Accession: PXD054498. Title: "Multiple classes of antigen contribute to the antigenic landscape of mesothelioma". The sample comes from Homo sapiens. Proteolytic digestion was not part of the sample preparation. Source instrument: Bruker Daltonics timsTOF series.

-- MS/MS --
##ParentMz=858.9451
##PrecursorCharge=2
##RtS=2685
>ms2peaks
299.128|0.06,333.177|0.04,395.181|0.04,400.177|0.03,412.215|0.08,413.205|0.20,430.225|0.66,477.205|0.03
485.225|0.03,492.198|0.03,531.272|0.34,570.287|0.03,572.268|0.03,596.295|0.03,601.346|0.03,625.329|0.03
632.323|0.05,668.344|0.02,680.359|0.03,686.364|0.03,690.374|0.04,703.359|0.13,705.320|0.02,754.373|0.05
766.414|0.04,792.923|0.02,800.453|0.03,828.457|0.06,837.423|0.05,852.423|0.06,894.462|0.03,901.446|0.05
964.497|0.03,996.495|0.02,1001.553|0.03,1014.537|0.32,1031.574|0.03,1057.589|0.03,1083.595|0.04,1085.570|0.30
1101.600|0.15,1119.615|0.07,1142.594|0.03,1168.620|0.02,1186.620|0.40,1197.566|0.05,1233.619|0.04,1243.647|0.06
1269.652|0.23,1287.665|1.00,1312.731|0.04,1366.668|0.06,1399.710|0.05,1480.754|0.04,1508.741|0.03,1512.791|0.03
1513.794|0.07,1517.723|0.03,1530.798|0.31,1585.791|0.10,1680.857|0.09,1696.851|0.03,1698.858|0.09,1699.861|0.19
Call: DAPSNLRFLATTPNSL (firm, 99%)
Elemental formula: C75H121N21O25
Mass error: -5.0 ppm
Share of listed intensity explained: 74%
Backbone bonds with an ion: 10 of 15
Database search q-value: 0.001
Source protein: Fibronectin (FN1, P02751)
Protein positions: 1995-2010
Organism: Homo sapiens
Order not fixed by the main ion series: D1-A2, P3-L6, N14-S15
Assigned peaks:
ion	m/z
b12	1287.665
y4	430.225
b11	1186.620
y5	531.272
b9	1014.537
y14	1530.798
b10	1085.570
b12-H2O	1269.652
y4-NH3	413.205
y10-H2O	1101.600
y7	703.359
b15	1585.791
y4-H2O	412.215
y14-NH3	1513.794
y10	1119.615
b8	901.446
y6	632.323
b7	754.373
b14-H2O	1480.754
y3	333.177
y14-H2O	1512.791
int TPNS	400.177
a10	1057.589
b11-H2O	1168.620
y15-NH3++	792.923